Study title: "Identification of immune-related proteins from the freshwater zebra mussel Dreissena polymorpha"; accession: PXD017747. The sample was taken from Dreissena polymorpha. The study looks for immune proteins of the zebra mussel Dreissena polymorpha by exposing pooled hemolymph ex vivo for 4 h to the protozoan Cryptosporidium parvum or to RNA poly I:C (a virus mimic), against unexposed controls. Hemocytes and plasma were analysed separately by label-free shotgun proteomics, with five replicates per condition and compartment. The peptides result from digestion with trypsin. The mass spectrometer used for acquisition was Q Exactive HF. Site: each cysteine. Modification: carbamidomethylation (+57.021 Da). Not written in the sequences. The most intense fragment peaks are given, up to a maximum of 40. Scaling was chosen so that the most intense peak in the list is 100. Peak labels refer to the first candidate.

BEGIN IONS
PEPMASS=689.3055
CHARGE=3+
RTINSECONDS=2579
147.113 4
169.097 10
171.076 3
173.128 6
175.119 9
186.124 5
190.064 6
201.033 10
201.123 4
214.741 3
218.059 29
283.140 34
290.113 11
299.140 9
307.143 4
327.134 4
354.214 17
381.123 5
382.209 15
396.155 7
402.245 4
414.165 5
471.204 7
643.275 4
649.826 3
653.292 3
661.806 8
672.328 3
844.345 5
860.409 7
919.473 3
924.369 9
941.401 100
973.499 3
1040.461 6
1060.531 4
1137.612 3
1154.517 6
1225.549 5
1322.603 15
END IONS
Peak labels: y1 = 175.119, y5 = 643.275, y7 = 844.345, y8 = 941.401, y8++ = 471.204, y9 = 1040.461, y10 = 1154.517, y11 = 1225.549, y12 = 1322.603, y12++ = 661.806, b2 = 218.059, b3 = 381.123, y7-NH3++ = 414.165, y8-NH3 = 924.369, y12-NH3++ = 653.292, a2 = 190.064, int PA = 169.097, int SL-CO = 173.128, int SL = 201.123, int PAN = 283.140, int YY-CO = 299.140, int YY = 327.134, int PANV = 382.209
Top hit: GCYYSLPANVPSNGCHNR
P(correct): 99%
Other candidates: none in contention
Modified residues: only the fixed ones | Elemental formula: C86H128N28O28S2 | Precursor error: +2.5 ppm | Bond coverage: 10 of 17 | Source protein: Uncharacterized protein (DPMN_123141, A0A9D4JV35) | Taxon: Dreissena polymorpha